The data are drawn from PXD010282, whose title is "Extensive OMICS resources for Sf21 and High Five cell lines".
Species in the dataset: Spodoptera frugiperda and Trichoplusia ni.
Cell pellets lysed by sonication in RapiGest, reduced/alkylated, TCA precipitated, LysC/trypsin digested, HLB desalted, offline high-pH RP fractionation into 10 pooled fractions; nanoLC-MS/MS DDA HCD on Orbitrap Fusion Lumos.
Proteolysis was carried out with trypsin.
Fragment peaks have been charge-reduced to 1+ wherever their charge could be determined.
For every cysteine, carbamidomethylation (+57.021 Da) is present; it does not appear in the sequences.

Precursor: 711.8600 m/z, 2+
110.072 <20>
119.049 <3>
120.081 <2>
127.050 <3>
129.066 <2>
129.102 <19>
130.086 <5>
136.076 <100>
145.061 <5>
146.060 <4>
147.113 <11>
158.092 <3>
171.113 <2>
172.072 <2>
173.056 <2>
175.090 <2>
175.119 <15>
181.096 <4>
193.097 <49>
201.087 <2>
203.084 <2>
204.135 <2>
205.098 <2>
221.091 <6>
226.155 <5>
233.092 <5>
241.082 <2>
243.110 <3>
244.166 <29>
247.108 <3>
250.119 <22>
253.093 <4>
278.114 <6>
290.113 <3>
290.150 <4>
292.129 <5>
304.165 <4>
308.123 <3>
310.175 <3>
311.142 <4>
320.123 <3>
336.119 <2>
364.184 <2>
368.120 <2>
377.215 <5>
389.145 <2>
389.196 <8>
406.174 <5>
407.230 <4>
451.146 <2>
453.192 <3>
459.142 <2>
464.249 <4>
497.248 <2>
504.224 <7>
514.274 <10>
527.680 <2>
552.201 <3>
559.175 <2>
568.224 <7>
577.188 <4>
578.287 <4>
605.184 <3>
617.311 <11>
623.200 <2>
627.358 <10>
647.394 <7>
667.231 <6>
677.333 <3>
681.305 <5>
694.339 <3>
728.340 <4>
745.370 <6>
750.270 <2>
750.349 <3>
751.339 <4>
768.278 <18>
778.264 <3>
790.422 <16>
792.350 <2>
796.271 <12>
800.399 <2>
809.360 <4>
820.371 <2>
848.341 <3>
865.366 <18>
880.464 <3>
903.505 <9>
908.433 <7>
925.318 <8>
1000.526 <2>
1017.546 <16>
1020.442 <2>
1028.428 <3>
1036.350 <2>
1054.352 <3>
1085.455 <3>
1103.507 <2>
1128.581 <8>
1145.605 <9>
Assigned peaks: 175.12 is y1+ +R, 377.22 is y3+ +TT, 514.27 is y4+ +H, 627.36 is y5+ +L, 790.42 is y6+ +Y, 903.51 is y7+ +L, 1017.55 is y8+ +N, 1145.61 is y9+ +Q, 278.11 is b2+ +NY, 406.17 is b3+ +Q, 158.09 is y1-NH3+, 497.25 is y4-NH3+, 1000.53 is y8-NH3+, 1128.58 is y9-NH3+, 389.15 is b3-NH3+, 250.12 is a2+, 110.07 is H immonium, 136.08 is Y immonium
Ranked matches: {"NYQNLYLHTTR": "99%"}
Calculated monoisotopic mass: 1421.7052 Da; Bond coverage: 8 of 10